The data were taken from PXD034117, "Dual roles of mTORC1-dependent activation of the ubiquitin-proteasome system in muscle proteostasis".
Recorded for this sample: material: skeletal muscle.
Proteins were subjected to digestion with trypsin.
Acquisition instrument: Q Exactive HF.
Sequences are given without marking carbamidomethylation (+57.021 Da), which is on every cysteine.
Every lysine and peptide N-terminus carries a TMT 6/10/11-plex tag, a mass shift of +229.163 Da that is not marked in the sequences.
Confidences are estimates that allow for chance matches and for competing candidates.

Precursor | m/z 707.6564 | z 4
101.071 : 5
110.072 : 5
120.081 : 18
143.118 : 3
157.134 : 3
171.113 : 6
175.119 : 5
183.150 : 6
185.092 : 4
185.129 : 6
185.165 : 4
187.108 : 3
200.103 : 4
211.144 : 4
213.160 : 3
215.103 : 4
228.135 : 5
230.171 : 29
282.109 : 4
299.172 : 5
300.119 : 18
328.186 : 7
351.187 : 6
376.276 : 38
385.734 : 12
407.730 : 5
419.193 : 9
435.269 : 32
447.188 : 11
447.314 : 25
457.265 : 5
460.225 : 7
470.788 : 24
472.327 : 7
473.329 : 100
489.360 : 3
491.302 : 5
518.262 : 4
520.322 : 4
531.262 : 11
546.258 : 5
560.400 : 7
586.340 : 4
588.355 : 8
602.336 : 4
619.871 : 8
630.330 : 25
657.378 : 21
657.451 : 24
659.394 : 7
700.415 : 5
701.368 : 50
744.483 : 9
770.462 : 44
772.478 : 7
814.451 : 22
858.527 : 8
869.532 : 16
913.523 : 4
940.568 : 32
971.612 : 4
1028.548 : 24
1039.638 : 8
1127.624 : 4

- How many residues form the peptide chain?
  Length: 23 residues.

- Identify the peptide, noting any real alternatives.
  * DDAVALVDVIAPSDFVLNSPIAK, probability 0.99

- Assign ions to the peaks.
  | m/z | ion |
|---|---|
| 701.368 | b5 |
| 376.276 | y1 |
| 230.171 | intact tag |
| 447.314 | y2 |
| 630.330 | b4 |
| 657.451 | y4 |
| 1028.548 | b8 |
| 814.451 | b6 |
| 300.119 | internal PSD |
| 120.081 | imm F |
| 531.262 | b3 |
| 447.188 | internal PSDF |
| 744.483 | y5 |
| 858.527 | y6 |
| 460.225 | b2 |
| 328.186 | internal LVD |
| 560.400 | y3 |
| 546.258 | internal PSDFV |
| 913.523 | b7 |
| 282.109 | internal PSD-H2O |
| 1127.624 | b9 |
| 971.612 | y7 |
| 602.336 | a4 |
Another precursor seems to contribute: INEAIVAVQAIIADPK [z=3] - y2 473.329, b3 586.340, y3 588.355, b4 657.378, y4 659.394, b5 770.462, y5 772.478, b6 869.532, b7 940.568, b8 1039.638